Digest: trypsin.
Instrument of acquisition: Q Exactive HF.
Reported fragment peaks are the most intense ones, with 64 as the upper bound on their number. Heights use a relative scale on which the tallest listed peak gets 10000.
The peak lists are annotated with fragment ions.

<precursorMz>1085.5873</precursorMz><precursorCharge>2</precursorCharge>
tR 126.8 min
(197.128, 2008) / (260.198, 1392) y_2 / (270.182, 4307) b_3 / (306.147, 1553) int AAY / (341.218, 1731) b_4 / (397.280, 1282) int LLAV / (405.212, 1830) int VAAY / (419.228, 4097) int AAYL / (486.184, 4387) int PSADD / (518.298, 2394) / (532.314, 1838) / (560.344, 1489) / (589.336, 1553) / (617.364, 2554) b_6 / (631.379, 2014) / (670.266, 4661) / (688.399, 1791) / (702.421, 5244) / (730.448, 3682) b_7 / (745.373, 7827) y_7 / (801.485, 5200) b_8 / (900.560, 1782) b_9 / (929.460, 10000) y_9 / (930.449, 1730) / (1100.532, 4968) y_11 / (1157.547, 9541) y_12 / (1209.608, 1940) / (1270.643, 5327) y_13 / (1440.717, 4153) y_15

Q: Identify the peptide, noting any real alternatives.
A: VVAAYLLAVLGGNPSPSADDIK
Posterior probability: 99%

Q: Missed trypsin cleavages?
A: None present.

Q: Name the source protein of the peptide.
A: Uncharacterized protein (GLYMA_13G318200, K7M324), residues 38 to 59; number of other genes with the same peptide: 1.

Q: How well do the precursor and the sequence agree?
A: Error in ppm: -3.7 (calculated m/z 1085.5913).

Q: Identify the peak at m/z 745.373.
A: That's y_7 at m/z 745.373, in other words the last 7 residues (PSADDIK), charge 1+.